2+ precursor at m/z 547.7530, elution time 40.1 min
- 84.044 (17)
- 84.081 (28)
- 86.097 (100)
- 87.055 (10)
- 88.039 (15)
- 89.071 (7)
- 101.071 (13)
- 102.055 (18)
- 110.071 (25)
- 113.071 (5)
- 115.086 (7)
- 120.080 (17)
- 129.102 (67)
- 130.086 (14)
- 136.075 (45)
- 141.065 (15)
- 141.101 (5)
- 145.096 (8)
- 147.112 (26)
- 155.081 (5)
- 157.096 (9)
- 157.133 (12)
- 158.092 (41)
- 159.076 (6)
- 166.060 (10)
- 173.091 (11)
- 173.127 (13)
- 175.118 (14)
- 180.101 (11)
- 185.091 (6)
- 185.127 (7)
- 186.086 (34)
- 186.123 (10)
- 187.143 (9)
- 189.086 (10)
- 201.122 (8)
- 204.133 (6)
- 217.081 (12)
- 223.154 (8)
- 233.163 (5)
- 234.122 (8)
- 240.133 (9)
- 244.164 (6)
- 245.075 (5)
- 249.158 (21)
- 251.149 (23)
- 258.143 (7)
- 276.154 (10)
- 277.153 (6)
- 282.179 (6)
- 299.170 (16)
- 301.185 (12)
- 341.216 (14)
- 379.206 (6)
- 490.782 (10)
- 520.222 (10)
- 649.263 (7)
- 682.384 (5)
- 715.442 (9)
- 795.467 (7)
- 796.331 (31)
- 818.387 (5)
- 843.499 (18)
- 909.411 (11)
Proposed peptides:
* NAIFEDEEK	very high, 99%
Molecular formula: C47H71N11O19; Theoretical neutral mass: 1093.4928 Da; Precursor mass error: -1.2 ppm; Explained intensity: 50%; Protein: Golgi associated, gamma adaptin ear containing, ARF binding protein 1 (GGA1, A0A671UX14)
Assignments:
| m/z | ion |
|---|---|
| 84.044 | E-H2O immonium |
| 84.081 | K-NH3 immonium |
| 86.097 | L/I immonium |
| 87.055 | a1 |
| 88.039 | D immonium |
| 102.055 | E immonium |
| 120.080 | F immonium |
| 129.102 | y1-H2O |
| 130.086 | y1-NH3 |
| 147.112 | y1 |
| 158.092 | a2 |
| 186.086 | b2 |
| 258.143 | y2-H2O |
| 276.154 | y2 |
| 299.170 | b3 |
| 520.222 | y4 |
| 649.263 | y5 |
| 796.331 | y6 |
| 909.411 | y7 |

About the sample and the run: The analysed material came from Sparus aurata. The sample: material: skin mucus; treatment: hypoxia. Cleavage enzyme: trypsin. Instrument for these spectra: Q Exactive.